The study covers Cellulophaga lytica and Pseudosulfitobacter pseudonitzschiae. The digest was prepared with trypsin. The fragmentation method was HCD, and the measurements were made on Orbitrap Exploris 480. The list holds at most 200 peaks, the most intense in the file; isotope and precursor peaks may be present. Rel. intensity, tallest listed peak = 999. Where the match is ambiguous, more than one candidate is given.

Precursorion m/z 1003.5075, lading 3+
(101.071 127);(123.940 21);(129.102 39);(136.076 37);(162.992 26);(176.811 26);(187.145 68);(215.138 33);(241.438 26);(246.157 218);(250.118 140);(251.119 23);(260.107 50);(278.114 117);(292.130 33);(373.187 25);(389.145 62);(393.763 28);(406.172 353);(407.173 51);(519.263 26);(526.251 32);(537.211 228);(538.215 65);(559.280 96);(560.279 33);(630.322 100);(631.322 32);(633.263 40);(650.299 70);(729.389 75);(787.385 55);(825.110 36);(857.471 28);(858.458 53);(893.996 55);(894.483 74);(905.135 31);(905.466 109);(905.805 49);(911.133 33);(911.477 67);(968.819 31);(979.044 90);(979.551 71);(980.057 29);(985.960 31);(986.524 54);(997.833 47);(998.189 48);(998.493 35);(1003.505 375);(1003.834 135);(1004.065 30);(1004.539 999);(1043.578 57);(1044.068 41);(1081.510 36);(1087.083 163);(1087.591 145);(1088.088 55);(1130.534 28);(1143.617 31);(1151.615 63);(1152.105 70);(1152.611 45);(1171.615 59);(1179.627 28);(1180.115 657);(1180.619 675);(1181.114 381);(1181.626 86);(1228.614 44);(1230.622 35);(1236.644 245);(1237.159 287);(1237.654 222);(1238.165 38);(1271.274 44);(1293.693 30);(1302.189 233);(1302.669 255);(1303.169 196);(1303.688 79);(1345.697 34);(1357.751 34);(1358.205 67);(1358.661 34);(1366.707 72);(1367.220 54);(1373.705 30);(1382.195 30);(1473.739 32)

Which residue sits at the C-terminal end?
Arginine [R].

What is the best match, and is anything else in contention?
NYQMIGESEGISLIKDMIEKVAPTDAR
Conf.: near certain

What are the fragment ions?
1180.619 y22^2 iso1 | 1180.115 y22^2 | 1181.114 y22^2 iso2 | 1003.505 prec^3 | 406.172 b3 | 1236.644 y23^2 | 1302.189 y24^2 | 537.211 b4 | 246.157 y2 | 1087.083 y20^2 | 1087.591 y20^2 iso1 | 250.118 a2 | 1003.834 prec^3 iso1 | 101.071 imm Q | 278.114 b2 | 630.322 y6 | 559.280 y5 | 979.044 y18^2 | 1181.626 y22^2 iso3 | 729.389 y7 | 979.551 y18^2 iso1 | 650.299 b5 | 538.215 b4 iso1 | 1151.615 y21^2 | 389.145 b3-NH3 | 1171.615 y22-NH3^2 | 1043.578 y19^2 | 1088.088 y20^2 iso2 | 893.996 y16^2 | 986.524 y9 | 407.173 b3 iso1 | 260.107 b2-H2O | 997.833 prec-NH3^3 | 633.263 b5-NH3 | 136.076 imm Y | 1345.697 y12 | 292.130 int(YQ) | 560.279 y5 iso1 | 631.322 y6 iso1 | 1382.195 b25^2 | 980.057 y18^2 iso2 | 857.471 y8

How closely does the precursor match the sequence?
Referenced to the computed m/z of 1003.5071, the error is +0.4 ppm.